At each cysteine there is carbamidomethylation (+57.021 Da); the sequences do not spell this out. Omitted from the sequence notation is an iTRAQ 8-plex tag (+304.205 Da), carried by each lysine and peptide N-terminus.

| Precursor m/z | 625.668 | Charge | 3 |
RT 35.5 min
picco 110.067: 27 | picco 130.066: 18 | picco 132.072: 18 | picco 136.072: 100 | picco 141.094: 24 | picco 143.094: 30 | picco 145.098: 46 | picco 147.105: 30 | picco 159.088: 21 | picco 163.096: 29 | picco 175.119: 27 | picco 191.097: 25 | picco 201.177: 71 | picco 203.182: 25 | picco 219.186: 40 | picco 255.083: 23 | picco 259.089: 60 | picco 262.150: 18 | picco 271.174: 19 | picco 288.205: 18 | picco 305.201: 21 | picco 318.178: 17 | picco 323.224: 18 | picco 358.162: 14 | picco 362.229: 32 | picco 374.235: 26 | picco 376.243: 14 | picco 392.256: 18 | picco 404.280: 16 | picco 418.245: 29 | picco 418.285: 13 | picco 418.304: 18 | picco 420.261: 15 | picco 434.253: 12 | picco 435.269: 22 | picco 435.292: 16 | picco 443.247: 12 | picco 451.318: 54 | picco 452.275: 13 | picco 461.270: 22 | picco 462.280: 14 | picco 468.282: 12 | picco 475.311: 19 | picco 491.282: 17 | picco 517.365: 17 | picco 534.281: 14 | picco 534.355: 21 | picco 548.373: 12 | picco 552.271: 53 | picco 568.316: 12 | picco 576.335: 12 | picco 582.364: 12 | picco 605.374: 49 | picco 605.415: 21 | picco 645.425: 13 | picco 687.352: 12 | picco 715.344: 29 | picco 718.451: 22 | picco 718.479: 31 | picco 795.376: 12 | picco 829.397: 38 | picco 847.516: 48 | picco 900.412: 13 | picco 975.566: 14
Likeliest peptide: SCYNAQEIAVFLR (0.99)
Elemental formula: C76[13C]7H131N22[15N]O24S | Calculated mass: 1873.9663 Da | Intensity explained: 25% | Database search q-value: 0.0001
Interpreted peaks: 175.119 -> y1 | 288.205 -> y2 | 435.269 -> y3 | 605.374 -> y5 | 718.451 -> y6 | 847.516 -> y7 | 975.566 -> y8 | 552.271 -> b2 | 715.344 -> b3 | 829.397 -> b4 | 900.412 -> b5 | 271.174 -> y2-NH3 | 418.245 -> y3-NH3 | 687.352 -> a3

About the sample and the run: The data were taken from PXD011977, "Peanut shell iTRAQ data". Source species: Arachis hypogaea. Experimental condition: run type: fraction series; material: shell; extract: high-pH reversed-phase peptide fraction; itraq channels: mixed treatment conditions. The proteins had been digested by trypsin. Acquisition was done on TripleTOF 5600.